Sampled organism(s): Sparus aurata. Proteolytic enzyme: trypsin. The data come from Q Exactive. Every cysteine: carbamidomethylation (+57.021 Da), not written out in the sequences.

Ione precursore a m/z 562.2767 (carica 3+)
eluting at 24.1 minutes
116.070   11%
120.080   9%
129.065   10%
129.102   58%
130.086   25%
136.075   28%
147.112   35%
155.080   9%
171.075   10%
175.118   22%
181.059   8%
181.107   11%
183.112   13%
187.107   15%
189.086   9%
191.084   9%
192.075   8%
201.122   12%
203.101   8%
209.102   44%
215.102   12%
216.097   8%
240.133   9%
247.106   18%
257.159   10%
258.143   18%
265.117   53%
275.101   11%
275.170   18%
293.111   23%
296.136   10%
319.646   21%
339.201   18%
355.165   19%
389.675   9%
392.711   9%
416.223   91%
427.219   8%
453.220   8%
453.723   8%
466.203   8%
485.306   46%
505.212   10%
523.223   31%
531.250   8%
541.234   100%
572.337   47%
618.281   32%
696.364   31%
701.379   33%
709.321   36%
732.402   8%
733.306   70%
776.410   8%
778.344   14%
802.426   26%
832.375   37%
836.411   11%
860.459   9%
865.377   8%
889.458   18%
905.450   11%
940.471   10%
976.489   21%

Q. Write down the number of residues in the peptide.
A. It contains 17 residues.

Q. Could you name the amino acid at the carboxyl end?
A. K, that is, lysine.

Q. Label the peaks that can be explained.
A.
mz,ion
147.112,y1 +K
275.170,y2 +Q
485.306,y4 +PL
572.337,y5 +S
701.379,y6 +E
802.426,y7 +T
889.458,y8 +S
976.489,y9 +S
209.102,b2 +AH
296.136,b3 +S
541.234,b6 +STG
319.646,b7 2+ +P
709.321,b8 +A
355.165,b8 2+
129.102,y1-H2O
130.086,y1-NH3
257.159,y2-H2O
258.143,y2-NH3
392.711,y7-H2O 2+
466.203,b5-H2O
523.223,b6-H2O
778.344,b9-H2O
389.675,b9-H2O 2+
865.377,b10-H2O
181.107,a2
155.080,internal GP
171.075,internal ST-H2O
189.086,internal ST
339.201,internal PLQ
427.219,internal ESPL

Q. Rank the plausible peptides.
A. AHSSTGPASSTESPLQK
Conf.: 0.99
Another precursor seems to contribute: EYVDSDPSGR, 2+, precursor 562.75. Ions: y1 175.118, b2 293.111, y4 416.223, y5 531.250, y6 618.281, y7 733.306, y8 832.375